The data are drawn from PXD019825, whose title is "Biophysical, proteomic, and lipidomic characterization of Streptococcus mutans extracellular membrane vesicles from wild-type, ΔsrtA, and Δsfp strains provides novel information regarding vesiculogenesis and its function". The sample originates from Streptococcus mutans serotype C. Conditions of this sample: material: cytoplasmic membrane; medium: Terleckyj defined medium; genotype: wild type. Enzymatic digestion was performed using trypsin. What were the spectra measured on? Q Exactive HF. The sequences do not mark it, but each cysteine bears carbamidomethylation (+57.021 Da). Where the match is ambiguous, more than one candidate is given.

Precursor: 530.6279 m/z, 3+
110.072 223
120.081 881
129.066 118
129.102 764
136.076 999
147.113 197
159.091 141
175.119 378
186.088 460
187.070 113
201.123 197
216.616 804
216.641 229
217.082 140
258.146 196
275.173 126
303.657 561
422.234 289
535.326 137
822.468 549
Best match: GQLNNQISSLIFQK [90%]
PTMs: none
Formula: C70H116N20O22
Monoisotopic mass: 1588.8573 Da
Error: +2.9 ppm
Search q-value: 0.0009
Source protein: Phosphoribosylaminoimidazole-succinocarboxamide synthase (purC, Q8DWL6)
Observed mass: 1588.862 Da
Matched peaks:
120.08	imm. F
129.10	y1-H2O
147.11	y1
186.09	b2
258.15	y2-NH3
275.17	y2
422.23	y3
535.33	y4
822.47	y7